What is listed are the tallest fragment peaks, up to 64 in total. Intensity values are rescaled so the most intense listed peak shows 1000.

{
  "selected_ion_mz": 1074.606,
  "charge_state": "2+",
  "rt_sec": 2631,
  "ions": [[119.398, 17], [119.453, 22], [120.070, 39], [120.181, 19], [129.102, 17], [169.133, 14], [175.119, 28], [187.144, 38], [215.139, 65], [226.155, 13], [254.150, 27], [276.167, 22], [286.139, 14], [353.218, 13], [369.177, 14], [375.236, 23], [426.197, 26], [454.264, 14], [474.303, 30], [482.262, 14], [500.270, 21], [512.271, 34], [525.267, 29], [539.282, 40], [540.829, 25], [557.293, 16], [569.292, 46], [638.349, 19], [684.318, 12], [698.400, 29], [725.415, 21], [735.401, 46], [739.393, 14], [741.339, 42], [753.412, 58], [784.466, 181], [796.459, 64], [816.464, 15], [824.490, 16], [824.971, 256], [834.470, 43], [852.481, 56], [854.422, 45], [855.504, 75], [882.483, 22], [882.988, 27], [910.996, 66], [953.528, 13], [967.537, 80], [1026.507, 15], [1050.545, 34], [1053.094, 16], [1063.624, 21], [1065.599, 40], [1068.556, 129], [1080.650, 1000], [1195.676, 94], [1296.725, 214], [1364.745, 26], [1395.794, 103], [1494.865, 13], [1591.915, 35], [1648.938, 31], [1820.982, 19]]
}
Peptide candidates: {"TLLGDGPVVTDPKAPNVVVTR": "99%"}
Theoretical neutral mass: 2147.1950 Da; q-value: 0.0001; From protein: Rho GDP-dissociation inhibitor 2 (ARHGDIB, P52566); Location: 51-71; Taxon: Homo sapiens; Precursor neutral mass: 2147.197 Da; Residues whose order the peaks leave open: T1-L2, P12-K13, P15-V17
Matched peaks: [(1080.650, "y10"), (824.971, "y16^2"), (1296.725, "y12"), (784.466, "y7"), (1068.556, "b11"), (1395.794, "y13"), (1195.676, "y11"), (967.537, "y19^2"), (855.504, "y8"), (910.996, "y18^2"), (215.139, "b2"), (796.459, "y15^2"), (753.412, "b8"), (852.481, "b9"), (735.401, "b8-H2O"), (834.470, "b9-H2O"), (1065.599, "prec-H2O^2"), (539.282, "b6-H2O"), (187.144, "a2"), (1591.915, "y15"), (512.271, "PVVTD internal"), (1050.545, "b11-H2O"), (1648.938, "y16"), (474.303, "y4"), (698.400, "y13^2"), (175.119, "y1"), (882.988, "y17^2 13C"), (254.150, "GPV internal"), (1364.745, "b14"), (540.829, "y10^2"), (375.236, "y3"), (882.483, "y17^2"), (276.167, "y2"), (725.415, "a8"), (500.270, "b5"), (1063.624, "y10-NH3"), (638.349, "b13-H2O^2"), (1820.982, "y18"), (824.490, "a9"), (557.293, "b6"), (816.464, "y16-NH3^2"), (286.139, "LGD internal"), (482.262, "b5-H2O"), (369.177, "DGPV internal"), (953.528, "b10"), (226.155, "PK internal"), (1494.865, "y14"), (353.218, "GPVV internal")]

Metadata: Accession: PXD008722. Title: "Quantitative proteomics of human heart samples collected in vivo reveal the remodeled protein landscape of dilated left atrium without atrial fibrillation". Organism: Homo sapiens. Conditions of this sample: material: right atrium biopsy; clinical group: mitral valve regurgitation; fraction: 8. Protease for the digest: trypsin. The peptide ions were fragmented by HCD; the mass spectrometer was Q Exactive.